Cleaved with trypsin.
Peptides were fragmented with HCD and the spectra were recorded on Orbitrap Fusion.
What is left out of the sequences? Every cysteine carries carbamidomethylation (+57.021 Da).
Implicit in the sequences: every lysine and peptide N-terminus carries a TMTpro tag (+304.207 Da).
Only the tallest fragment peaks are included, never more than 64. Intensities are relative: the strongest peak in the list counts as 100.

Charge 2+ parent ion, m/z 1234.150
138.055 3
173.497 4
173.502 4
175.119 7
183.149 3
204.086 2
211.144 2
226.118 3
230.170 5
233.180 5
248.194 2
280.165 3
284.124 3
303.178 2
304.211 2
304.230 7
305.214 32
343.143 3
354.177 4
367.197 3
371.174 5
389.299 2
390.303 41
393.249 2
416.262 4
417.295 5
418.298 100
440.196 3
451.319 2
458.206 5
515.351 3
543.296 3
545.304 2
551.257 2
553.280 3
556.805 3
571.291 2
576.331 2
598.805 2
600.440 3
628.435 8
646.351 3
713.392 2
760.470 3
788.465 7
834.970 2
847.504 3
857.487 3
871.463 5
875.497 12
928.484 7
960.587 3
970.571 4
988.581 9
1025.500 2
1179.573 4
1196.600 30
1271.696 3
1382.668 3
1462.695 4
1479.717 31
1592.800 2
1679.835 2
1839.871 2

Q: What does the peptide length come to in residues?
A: The peptide has 20 residues.

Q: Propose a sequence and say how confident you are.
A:
#1 LPLCSLPGEPGNGPQTELQR (firm)

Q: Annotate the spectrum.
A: 175.119 [y1], 183.149 [int PL-28], 211.144 [int PL], 226.118 [int PQ], 284.124 [int PGE], 303.178 [y2], 305.214 [whole tag], 371.174 [int PLC], 390.303 [a1], 416.262 [y3], 418.298 [b1], 458.206 [int PLCS], 515.351 [b2], 545.304 [y4], 551.257 [int PGNGPQ], 571.291 [int PLCSL], 598.805 [y11^2], 600.440 [a3], 628.435 [b3], 646.351 [y5], 760.470 [a4], 788.465 [b4], 847.504 [a5], 857.487 [b5-18], 871.463 [y7], 875.497 [b5], 928.484 [y8], 960.587 [a6], 970.571 [b6-18], 988.581 [b6], 1025.500 [y19^2], 1179.573 [y11-17], 1196.600 [y11], 1271.696 [b9], 1382.668 [y13], 1462.695 [y14-17], 1479.717 [y14], 1592.800 [y15], 1679.835 [y16], 1839.871 [y17]

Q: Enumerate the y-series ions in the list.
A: y1, y2, y3, y4, y5, y7, y8, y11, y13, y14, y15, y16, y17 and y19.

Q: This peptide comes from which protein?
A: Ataxin 7-like 3B (Atxn7l3b, A0ABK0L834), residues 72 to 91.

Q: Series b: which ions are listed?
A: b1, b2, b3, b4, b5, b6 and b9.

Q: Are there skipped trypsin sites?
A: No, none.